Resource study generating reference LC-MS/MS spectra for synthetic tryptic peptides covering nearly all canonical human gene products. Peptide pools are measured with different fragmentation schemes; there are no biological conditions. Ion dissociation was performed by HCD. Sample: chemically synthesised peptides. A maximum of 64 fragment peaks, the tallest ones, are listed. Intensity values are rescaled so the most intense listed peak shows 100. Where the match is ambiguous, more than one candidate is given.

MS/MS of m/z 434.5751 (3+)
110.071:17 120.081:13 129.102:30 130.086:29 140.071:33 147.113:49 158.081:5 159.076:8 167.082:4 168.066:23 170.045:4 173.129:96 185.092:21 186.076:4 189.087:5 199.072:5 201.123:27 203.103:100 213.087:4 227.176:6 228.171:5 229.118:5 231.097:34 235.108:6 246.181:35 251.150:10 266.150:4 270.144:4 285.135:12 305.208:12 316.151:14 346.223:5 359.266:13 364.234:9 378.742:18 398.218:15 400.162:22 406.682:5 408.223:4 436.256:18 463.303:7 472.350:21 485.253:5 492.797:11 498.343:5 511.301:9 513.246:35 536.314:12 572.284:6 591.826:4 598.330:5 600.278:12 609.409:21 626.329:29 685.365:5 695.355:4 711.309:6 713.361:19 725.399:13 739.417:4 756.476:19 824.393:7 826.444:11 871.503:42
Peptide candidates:
1. TESLDFHLIVK | 99%
PTMs: none
Elemental formula: C60H96N14O18
Calculated monoisotopic mass: 1300.7027 Da
Error: +0.6 ppm
Intensity explained: 75%
Bonds covered: 9 of 10
Observed mass: 1300.703 Da
Interpreted peaks:
110.071 17 imm(H)
120.081 13 imm(F)
129.102 30 y1-H2O
130.086 29 y1-NH3
140.071 33 n/a
147.113 49 y1
158.081 5 n/a
159.076 8 n/a
167.082 4 n/a
168.066 23 n/a
170.045 4 n/a
173.129 96 internal-SL-CO
185.092 21 n/a
186.076 4 n/a
189.087 5 n/a
199.072 5 n/a
201.123 27 internal-SL
203.103 100 a2
213.087 4 b2-H2O
227.176 6 internal-LI
228.171 5 y2-H2O
229.118 5 internal-LD
231.097 34 b2
235.108 6 n/a
246.181 35 y2
251.150 10 internal-HL
266.150 4 n/a
270.144 4 n/a
285.135 12 internal-FH
305.208 12 y5(2+)
316.151 14 internal-SLD
346.223 5 n/a
359.266 13 y3
364.234 9 internal-HLI
378.742 18 y6(2+)
398.218 15 internal-FHL
400.162 22 internal-DFH
406.682 5 b7-H2O(2+)
408.223 4 n/a
436.256 18 y7(2+)
463.303 7 internal-HLIV
472.350 21 y4
485.253 5 n/a
492.797 11 y8(2+)
498.343 5 n/a
511.301 9 internal-FHLI
513.246 35 internal-LDFH
536.314 12 y9(2+)
572.284 6 n/a
591.826 4 y10-H2O(2+)
598.330 5 n/a
600.278 12 n/a
609.409 21 y5
626.329 29 n/a
685.365 5 n/a
695.355 4 n/a
711.309 6 n/a
713.361 19 n/a
725.399 13 n/a
739.417 4 n/a
756.476 19 y6
824.393 7 n/a
826.444 11 n/a
871.503 42 y7